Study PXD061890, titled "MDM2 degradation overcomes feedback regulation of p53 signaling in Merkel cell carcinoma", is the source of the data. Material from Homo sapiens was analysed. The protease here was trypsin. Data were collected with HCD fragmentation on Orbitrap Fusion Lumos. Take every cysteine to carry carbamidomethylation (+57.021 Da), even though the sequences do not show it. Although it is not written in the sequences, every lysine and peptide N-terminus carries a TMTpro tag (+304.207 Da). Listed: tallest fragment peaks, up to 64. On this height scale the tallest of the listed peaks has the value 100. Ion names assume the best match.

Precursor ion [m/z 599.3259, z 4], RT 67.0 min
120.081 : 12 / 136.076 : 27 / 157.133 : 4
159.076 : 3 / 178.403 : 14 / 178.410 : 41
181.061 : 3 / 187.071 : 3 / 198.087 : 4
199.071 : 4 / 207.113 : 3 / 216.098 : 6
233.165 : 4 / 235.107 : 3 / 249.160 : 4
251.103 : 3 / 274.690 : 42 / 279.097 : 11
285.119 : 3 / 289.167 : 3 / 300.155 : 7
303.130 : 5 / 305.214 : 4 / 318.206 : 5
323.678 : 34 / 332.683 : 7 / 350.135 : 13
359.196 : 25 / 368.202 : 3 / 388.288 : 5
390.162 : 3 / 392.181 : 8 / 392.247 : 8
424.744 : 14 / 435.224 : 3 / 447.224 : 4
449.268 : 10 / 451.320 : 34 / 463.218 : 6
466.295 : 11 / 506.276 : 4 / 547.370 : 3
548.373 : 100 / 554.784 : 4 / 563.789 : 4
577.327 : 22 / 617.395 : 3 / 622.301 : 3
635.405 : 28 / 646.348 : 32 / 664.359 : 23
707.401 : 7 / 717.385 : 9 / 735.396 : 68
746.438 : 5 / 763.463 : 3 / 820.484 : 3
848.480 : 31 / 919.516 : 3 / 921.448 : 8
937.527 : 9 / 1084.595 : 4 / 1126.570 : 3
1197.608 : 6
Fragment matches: 120.081 -> F immonium | 136.076 -> Y immonium | 159.076 -> SA internal | 187.071 -> DA internal | 198.087 -> QS-H2O internal | 207.113 -> FS-CO internal | 216.098 -> QS internal | 235.107 -> FS internal | 251.103 -> YD-CO internal | 274.690 -> y(2)^2 | 279.097 -> YD internal | 285.119 -> SSQ-H2O internal | 300.155 -> DAL internal | 303.130 -> SSQ internal | 305.214 -> whole tag | 318.206 -> y(3)^2 | 350.135 -> YDA internal | 390.162 -> SSQS internal | 392.181 -> LYD internal | 392.247 -> b(1) | 435.224 -> SALY internal | 447.224 -> DALF internal | 449.268 -> b(2) | 451.320 -> y(1) | 463.218 -> ALYD internal | 548.373 -> y(2) | 577.327 -> b(3) | 617.395 -> y(3)-H2O | 635.405 -> y(3) | 646.348 -> b(4)-H2O | 664.359 -> b(4) | 707.401 -> a(5) | 717.385 -> b(5)-H2O | 735.396 -> b(5) | 746.438 -> y(4)-NH3 | 763.463 -> y(4) | 820.484 -> a(6) | 848.480 -> b(6) | 919.516 -> y(6)-H2O | 937.527 -> y(6) | 1084.595 -> y(7) | 1126.570 -> b(8) | 1197.608 -> b(9)
Rank 1: SGQSALYDALFSSQSPK, 99%
Modifications: only the fixed ones | Calculated monoisotopic mass: 2393.2724 Da | Precursor mass error: +0.9 ppm | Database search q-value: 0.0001 | Neutral mass: 2393.274 Da | Order taken from the database: Y7-D8